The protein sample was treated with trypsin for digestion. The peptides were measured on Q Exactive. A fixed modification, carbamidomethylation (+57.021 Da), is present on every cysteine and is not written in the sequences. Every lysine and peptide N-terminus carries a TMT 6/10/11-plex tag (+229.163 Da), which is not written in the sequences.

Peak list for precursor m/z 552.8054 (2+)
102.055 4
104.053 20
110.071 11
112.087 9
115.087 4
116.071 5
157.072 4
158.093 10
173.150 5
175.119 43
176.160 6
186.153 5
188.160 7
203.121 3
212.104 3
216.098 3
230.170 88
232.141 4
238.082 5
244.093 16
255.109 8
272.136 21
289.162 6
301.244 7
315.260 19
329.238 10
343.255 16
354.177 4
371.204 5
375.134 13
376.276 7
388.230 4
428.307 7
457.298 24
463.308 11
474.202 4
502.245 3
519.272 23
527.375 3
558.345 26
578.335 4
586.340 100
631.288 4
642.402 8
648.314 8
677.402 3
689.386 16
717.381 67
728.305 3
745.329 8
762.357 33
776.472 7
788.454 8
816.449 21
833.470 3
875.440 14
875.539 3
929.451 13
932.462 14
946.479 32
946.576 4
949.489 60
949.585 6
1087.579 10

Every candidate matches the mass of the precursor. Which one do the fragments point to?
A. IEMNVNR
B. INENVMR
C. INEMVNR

Option C, INEMVNR.

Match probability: 99%
Fragment ions: 175.119 (y1), 289.162 (y2), 388.230 (y3), 519.272 (y4), 648.314 (y5), 762.357 (y6), 343.255 (b1), 457.298 (b2), 586.340 (b3), 717.381 (b4), 816.449 (b5), 158.093 (y1-17), 272.136 (y2-17), 371.204 (y3-17), 502.245 (y4-17), 631.288 (y5-17), 745.329 (y6-17), 315.260 (a1), 558.345 (a3), 689.386 (a4), 788.454 (a5), 216.098 (internal NE-28), 244.093 (internal NE), 375.134 (internal NEM), 474.202 (internal NEMV), 102.055 (Imm-E), 104.053 (Imm-M), 112.087 (Imm-R-17), 230.170 (cleaved tag)